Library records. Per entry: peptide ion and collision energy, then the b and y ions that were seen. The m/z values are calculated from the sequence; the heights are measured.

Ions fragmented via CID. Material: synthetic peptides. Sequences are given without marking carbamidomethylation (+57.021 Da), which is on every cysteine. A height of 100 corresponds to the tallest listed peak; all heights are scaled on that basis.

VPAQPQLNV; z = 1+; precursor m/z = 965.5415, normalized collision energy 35
345.213 1 y3
396.224 7 b4
493.277 1 b5
570.325 100 y5
621.336 10 b6
698.383 7 y6
734.420 35 b7
769.420 2 y7
848.462 23 b8
866.473 17 y8

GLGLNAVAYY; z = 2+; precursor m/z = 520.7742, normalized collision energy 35
182.081 64 y1
228.134 4 b3
341.218 7 b4
345.145 51 y2
416.182 53 y3
455.261 12 b5
526.298 2 b6
586.287 14 y5
625.367 38 b7
696.404 25 b8
700.330 13 y6
813.414 2 y7
859.467 100 b9

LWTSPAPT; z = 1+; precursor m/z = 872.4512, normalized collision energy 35
288.155 2 y3
300.171 2 b2
385.208 46 y4
401.218 3 b3
472.240 16 y5
488.250 4 b4
573.288 18 y6
585.303 2 b5
656.340 53 b6
753.393 100 b7
759.367 3 y7

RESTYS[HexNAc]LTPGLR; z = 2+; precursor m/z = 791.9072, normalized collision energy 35
286.151 14 b2
288.203 4 y2
328.708 3 y6^2
345.224 9 y3
373.183 6 b3
442.277 60 y4
464.206 2 b6^2
474.231 8 b4
520.748 6 b7^2
543.325 28 y5
555.295 1 y8^2
571.272 4 b8^2
619.799 4 b9^2
637.294 90 b5
648.309 5 b10^2
656.409 27 y6
704.851 11 b11^2
713.857 3 y11^2
927.405 8 b6
946.520 10 y7
1040.490 13 b7
1109.584 20 y8
1141.537 47 b8
1210.631 16 y9
1238.590 1 b9
1295.611 7 b10
1297.663 46 y10
1408.695 100 b11
1426.706 86 y11

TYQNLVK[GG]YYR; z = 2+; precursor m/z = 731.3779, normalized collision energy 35
265.118 5 b2
338.182 29 y2
393.177 8 b3
421.730 4 y5^2
481.259 2 b7^2
501.246 85 y3
507.220 7 b4
535.293 2 y7^2
599.322 33 y8^2
620.304 46 b5
644.322 3 b9^2
680.854 21 y9^2
719.372 26 b6
743.383 100 y4
842.452 98 y5
955.536 28 y6
961.510 25 b7
1069.579 51 y7
1124.573 11 b8
1197.637 17 y8
1287.637 17 b9

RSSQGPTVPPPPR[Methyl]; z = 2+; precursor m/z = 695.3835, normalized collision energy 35
286.187 2 y2
331.172 2 b3
338.711 2 y6^2
383.240 3 y3
389.235 3 y7^2
407.214 6 b8^2
437.761 3 y8^2
455.741 7 b9^2
459.231 7 b4
480.293 7 y4
504.267 14 b10^2
516.253 7 b5
530.301 4 y10^2
552.793 6 b11^2
573.817 2 y11^2
577.346 57 y5
601.320 14 b12^2
613.305 3 b6
617.333 2 y12^2
676.414 8 y6
714.353 9 b7
777.462 3 y7
813.421 100 b8
874.515 9 y8
910.474 16 b9
931.536 11 y9
1007.527 9 b10
1059.595 3 y10
1104.580 3 b11
1146.627 6 y11
1201.632 13 b12
1233.659 9 y12

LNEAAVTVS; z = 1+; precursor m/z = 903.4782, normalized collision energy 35
428.214 2 b4
499.251 5 b5
598.320 25 b6
699.367 17 b7
798.436 100 b8